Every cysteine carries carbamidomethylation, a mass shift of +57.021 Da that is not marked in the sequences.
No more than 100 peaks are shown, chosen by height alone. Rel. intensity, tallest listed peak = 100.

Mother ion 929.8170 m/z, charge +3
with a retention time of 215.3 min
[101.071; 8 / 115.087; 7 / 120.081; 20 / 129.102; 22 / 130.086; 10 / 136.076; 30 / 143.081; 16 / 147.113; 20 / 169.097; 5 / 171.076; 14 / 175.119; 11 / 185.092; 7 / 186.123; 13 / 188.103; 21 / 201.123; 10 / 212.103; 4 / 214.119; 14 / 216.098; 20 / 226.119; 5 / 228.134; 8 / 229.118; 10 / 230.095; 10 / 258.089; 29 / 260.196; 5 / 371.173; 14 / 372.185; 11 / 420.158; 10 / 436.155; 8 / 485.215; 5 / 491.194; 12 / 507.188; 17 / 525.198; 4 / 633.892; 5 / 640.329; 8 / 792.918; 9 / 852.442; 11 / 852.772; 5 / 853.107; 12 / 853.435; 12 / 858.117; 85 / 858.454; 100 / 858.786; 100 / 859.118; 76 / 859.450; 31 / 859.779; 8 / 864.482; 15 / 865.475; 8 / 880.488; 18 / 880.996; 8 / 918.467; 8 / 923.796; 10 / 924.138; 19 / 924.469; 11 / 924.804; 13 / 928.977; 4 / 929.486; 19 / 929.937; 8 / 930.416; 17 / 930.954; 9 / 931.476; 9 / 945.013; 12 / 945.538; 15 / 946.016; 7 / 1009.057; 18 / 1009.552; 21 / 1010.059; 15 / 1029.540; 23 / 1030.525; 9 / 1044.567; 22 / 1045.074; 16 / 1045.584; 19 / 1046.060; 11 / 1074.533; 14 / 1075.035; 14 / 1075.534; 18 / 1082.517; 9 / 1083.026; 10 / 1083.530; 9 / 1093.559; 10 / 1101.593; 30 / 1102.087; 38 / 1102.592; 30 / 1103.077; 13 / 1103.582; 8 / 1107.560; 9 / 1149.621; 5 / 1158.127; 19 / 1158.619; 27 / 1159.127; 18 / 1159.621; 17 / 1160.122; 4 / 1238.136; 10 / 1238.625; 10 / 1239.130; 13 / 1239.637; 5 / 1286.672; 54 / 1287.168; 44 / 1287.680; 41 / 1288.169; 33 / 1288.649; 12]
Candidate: NTPCLNAQEQFMSSLRPLAIQQIK - 0.90
Modified residues: only the fixed ones; Chemical formula: C120H199N35O37S2; Precursor mass error: +3.0 ppm; Matched intensity: 60%; From protein: Flap endonuclease GEN homolog 1 (GEN1, Q17RS7); Organism: Homo sapiens
Identified fragments:
immonium Q	101.071
immonium F	120.081
y1-H2O	129.102
y1-NH3	130.086
y1	147.113
a2	188.103
b2	216.098
y2	260.196
PCL internal	371.173
PCLN internal	485.215
y11++	633.892
y22+++	858.117
y22+++ 13C	858.454
y22+++ 13C2	858.786
y22+++ 13C3	859.118
y15++	880.488
y15++ 13C	880.996
precursor-H2O+++	923.796
precursor-NH3+++	924.138
precursor-NH3+++ 13C	924.469
precursor-NH3+++ 13C2	924.804
y16++	945.013
y17++	1009.057
y17++ 13C	1009.552
y17++ 13C2	1010.059
y18++	1044.567
y18++ 13C	1045.074
y18++ 13C2	1045.584
y19++	1101.593
y19++ 13C	1102.087
y19++ 13C2	1102.592
y20-NH3++	1149.621
y20++	1158.127
y20++ 13C	1158.619
y20++ 13C2	1159.127
y20++ 13C3	1159.621
y21++	1238.136
y22++	1286.672
y22++ 13C	1287.168
y22++ 13C2	1287.680

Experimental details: organism=Homo sapiens. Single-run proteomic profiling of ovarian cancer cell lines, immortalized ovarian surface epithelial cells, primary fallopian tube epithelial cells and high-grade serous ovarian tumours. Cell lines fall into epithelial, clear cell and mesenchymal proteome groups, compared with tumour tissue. Sample conditions: material: cell line; strain: DOV13. Digestion was done with trypsin. The method of fragmentation was HCD.